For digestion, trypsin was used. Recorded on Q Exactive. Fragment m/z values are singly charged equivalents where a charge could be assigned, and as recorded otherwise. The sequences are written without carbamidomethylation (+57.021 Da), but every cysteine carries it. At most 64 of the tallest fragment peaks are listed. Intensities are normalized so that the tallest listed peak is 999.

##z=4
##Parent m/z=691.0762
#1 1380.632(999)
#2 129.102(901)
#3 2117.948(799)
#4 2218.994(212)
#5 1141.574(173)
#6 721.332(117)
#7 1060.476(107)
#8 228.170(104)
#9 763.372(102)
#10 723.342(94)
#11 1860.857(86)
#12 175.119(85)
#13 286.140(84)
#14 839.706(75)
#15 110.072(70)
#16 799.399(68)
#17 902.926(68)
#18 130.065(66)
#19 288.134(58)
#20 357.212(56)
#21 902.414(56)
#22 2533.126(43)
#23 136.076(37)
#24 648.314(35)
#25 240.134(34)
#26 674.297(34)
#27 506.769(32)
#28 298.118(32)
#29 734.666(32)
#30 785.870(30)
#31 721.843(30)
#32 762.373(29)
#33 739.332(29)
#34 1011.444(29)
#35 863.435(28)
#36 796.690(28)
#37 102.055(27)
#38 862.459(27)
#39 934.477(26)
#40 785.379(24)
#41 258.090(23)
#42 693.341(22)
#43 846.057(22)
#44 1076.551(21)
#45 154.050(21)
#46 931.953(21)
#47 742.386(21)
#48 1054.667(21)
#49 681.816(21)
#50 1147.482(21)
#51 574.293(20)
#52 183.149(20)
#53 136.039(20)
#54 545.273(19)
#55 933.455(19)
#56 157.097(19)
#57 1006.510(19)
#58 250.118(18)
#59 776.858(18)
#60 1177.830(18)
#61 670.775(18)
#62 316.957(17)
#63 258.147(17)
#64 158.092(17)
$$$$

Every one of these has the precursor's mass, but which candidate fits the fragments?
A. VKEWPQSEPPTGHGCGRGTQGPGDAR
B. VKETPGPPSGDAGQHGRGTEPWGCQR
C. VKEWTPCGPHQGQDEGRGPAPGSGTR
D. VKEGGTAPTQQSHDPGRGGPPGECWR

C: VKEWTPCGPHQGQDEGRGPAPGSGTR. Totals of matched b and y ions: 4 for A, 3 for B, 15 for C and 4 for D.

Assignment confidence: high
Annotation:
mz,ion
2117.948,y21
2218.994,y22
1141.574,y12
721.332,y15++
228.170,b2
1860.857,y19
175.119,y1
110.072,imm H
799.399,y9
357.212,b3
902.414,y18++
674.297,y20+++
506.769,y11++
102.055,imm E
785.379,y16++
742.386,y8
574.293,y6
545.273,internal KEWT
776.858,y16-NH3++
158.092,y1-NH3